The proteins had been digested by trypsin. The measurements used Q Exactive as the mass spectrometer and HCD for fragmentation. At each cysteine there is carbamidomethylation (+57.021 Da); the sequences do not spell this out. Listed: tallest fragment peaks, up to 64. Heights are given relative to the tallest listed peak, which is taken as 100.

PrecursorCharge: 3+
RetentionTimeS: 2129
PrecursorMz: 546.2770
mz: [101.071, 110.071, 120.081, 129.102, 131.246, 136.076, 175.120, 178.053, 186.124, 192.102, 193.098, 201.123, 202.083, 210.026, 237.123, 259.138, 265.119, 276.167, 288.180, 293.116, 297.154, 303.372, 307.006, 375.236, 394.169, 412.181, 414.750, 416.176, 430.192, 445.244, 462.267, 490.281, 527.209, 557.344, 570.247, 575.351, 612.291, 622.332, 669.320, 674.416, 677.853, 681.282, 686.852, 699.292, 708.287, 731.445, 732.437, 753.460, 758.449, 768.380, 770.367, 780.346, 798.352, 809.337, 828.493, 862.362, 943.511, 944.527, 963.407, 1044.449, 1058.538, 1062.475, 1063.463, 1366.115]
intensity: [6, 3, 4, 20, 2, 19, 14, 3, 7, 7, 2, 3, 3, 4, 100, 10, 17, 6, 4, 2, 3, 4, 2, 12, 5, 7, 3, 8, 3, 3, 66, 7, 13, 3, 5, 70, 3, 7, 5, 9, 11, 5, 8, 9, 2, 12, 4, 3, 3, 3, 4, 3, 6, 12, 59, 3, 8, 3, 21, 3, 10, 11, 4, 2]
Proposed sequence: TYEGKDDPGVLSVTR
Confidence in the match: firm, 99%
Other possibilities: nothing close
Molecular formula: C70H113N19O26 | Theoretical neutral mass: 1635.8104 Da | Error: -0.8 ppm | Backbone bonds with an ion: 13 of 14 | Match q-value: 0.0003 | Stretches of unproven order: G4-K5
Peak labels: Imm-Y at 136.076, y1+ at 175.120, int(GK) at 186.124, int(LS) at 201.123, a2+ at 237.123, y2-NH3+ at 259.138, b2+ at 265.119, y2+ at 276.167, y5++ at 288.180, int(YE) at 293.116, y3+ at 375.236, y8++ at 414.750, int(GKDD) at 416.176, int(EGKD) at 430.192, y4-NH3+ at 445.244, y4+ at 462.267, y5-H2O+ at 557.344, y5+ at 575.351, y12++ at 622.332, y6+ at 674.416, y13-H2O++ at 677.853, y13++ at 686.852, y7+ at 731.445, y14++ at 768.380, b7+ at 809.337, y8+ at 828.493, y9+ at 943.511, b9+ at 963.407, b10-H2O+ at 1044.449, y10+ at 1058.538, b10+ at 1062.475